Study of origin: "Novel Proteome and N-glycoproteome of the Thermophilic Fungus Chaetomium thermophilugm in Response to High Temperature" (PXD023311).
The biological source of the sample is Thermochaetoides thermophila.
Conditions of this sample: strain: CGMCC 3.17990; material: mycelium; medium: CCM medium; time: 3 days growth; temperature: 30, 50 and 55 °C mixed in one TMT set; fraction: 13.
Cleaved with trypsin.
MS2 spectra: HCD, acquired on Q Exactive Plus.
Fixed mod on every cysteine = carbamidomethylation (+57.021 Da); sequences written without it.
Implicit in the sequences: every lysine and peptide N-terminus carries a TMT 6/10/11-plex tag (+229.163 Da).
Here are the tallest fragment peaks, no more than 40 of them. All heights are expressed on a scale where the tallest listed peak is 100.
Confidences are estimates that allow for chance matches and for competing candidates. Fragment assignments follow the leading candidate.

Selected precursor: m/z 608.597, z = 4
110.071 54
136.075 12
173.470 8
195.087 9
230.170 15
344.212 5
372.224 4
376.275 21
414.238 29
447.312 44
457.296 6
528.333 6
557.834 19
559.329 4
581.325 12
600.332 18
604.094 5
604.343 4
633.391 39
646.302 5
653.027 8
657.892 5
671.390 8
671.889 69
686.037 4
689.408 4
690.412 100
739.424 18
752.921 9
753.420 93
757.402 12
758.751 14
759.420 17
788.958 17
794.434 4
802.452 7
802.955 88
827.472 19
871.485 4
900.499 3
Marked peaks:
376.275  y1 +K
447.312  y2 +A
633.391  y3 +W
690.412  y4 +G
827.472  y5 +H
414.238  y5++
344.212  b1 +N
457.296  b2 +L
528.333  b3 +A
757.402  b5 +ND
557.834  b6++ +K
671.889  b8++ +VE
753.420  b9++ +Y
802.955  b10++ +V
871.485  b11++ +H
581.325  b11+++
600.332  b12+++ +G
686.037  b14+++ +WA
794.434  b10-NH3++
604.094  precursor-H2O++++
604.343  precursor-NH3++++
195.087  int HG
110.071  imm H
136.075  imm Y
230.170  whole tag
Proposed sequence: NLANDKVEYVHGWAK
Estimated probability: 99%
Calculated monoisotopic mass: 2430.3628 Da; Bonds covered: 12 of 14; From protein: Glutathione reductase (CTHT_0001910, G0RZ70); Protein's organism: Chaetomium thermophilum; Precursor neutral mass: 2430.359 Da; Order taken from the database: N4-D5, V7-E8